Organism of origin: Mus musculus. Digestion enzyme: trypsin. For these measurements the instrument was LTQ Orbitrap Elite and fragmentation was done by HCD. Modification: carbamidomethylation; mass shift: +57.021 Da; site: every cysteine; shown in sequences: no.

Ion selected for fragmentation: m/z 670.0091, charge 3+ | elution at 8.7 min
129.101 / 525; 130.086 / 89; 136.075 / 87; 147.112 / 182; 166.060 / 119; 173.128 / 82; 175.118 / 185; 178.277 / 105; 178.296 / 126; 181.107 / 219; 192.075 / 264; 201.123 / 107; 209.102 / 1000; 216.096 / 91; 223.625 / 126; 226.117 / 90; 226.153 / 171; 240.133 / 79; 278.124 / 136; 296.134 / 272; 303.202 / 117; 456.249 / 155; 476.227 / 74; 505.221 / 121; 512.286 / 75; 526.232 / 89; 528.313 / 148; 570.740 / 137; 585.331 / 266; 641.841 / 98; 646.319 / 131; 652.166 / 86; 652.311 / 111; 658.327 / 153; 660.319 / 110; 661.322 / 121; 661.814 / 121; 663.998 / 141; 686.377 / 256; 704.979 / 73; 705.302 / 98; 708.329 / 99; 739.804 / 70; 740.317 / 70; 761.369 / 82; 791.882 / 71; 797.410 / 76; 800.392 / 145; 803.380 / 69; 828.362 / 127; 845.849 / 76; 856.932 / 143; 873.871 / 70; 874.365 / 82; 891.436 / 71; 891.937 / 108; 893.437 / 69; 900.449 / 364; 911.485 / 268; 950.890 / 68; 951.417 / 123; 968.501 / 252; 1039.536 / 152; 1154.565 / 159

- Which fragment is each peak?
  147.11 = y1 | 303.20 = y3 | 528.31 = y6 | 585.33 = y7 | 686.38 = y8 | 911.49 = y10 | 456.25 = y10^2 | 968.50 = y11 | 1039.54 = y12 | 1154.57 = y13 | 641.84 = y14^2 | 800.39 = y17^2 | 856.93 = y18^2 | 900.45 = y19^2 | 646.32 = y20^3 | 209.10 = b2 | 296.13 = b3 | 661.81 = b13^2 | 129.10 = y1-18 | 130.09 = y1-17 | 797.41 = y9-17 | 791.88 = y17-17^2 | 891.44 = y19-18^2 | 891.94 = y19-17^2 | 278.12 = b3-18 | 708.33 = b7-18 | 476.23 = b9-18^2 | 181.11 = a2 | 664.00 = prec-18^3 | 173.13 = internal SI-28 | 201.12 = internal SI | 226.12 = internal PQ

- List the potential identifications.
  1) AHSITSEKDAGPQTGPGAGVK - 99%